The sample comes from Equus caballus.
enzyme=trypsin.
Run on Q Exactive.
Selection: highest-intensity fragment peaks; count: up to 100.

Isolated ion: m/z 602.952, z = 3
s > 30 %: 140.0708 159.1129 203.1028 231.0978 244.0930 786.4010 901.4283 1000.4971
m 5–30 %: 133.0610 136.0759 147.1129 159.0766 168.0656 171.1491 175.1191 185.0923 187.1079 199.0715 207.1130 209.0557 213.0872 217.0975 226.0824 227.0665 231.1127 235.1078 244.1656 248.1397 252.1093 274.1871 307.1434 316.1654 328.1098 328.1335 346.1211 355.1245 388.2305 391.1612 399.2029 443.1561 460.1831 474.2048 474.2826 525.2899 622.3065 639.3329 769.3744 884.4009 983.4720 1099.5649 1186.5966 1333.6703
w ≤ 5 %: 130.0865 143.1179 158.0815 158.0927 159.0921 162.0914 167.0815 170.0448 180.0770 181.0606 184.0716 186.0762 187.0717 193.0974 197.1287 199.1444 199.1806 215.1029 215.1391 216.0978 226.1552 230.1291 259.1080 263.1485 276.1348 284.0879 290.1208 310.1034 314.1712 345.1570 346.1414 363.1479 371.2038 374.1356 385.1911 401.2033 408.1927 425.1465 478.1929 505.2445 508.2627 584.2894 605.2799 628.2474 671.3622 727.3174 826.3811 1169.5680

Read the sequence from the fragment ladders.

Precursor (3+) at m/z 602.952: neutral mass 1805.834 Da.

y ions in order from the C-terminus, measured from water plus a proton (19.018):
y1 175.1191: +156.1013 = R
y2 274.1871: +99.0680 = V
y3 388.2305: +114.0434 = N
y4 525.2899: +137.0594 = H
y5 639.3329: +114.0430 = N
y6 786.4010: +147.0681 = F
y7 901.4283: +115.0273 = D
y8 1000.4971: +99.0688 = V
y9 1099.5649: +99.0678 = V
y10 1186.5966: +87.0317 = S
y11 1333.6703: +147.0737 = F
MH+ - last y ion: 473.17 = a gap that this step does not resolve

With a proton (1.007) as the starting point, the b ladder from the N-terminus reads:
b2 231.0978: +230.0905 = a gap that fits E + T, or M + V (order open)
b3 346.1211: +115.0233 = D

From b 346.1211, y 1333.6703 and the neutral mass: 128.06 = Q

Sequence with mass gaps: [230.0905]DQFSVVDFNHNVR.

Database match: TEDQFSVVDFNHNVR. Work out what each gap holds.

230.0905 Da is TE, whose residues add up to 230.090.
The peptide's calculated mass is 1805.833 Da.

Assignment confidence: confident
Peak labels:
y1-NH3	158.0927
internal SV-CO	159.1129
internal VV-CO	171.1491
y1	175.1191
internal SV	187.1079
internal VV	199.1444
a2	203.1028
internal FS-CO	207.1130
b2-H2O	213.0872
internal VD	215.1029
internal DQ-CO	216.0978
internal FS-H2O	217.0975
b2	231.0978
internal FS	235.1078
internal DQ	244.0930
internal QF-CO	248.1397
internal NH	252.1093
y4 2+	263.1485
y2	274.1871
internal QF	276.1348
internal VVD	314.1712
b3	346.1211
y3-NH3	371.2038
y6-NH3 2+	385.1911
y3	388.2305
internal DQF	391.1612
internal SVVD	401.2033
internal DQFS	478.1929
y4-NH3	508.2627
y4	525.2899
y5-NH3	622.3065
y5	639.3329
y6-NH3	769.3744
y6	786.4010
y7-NH3	884.4009
y7	901.4283
y8-NH3	983.4720
y8	1000.4971
y9	1099.5649
y10-NH3	1169.5680
y10	1186.5966
y11	1333.6703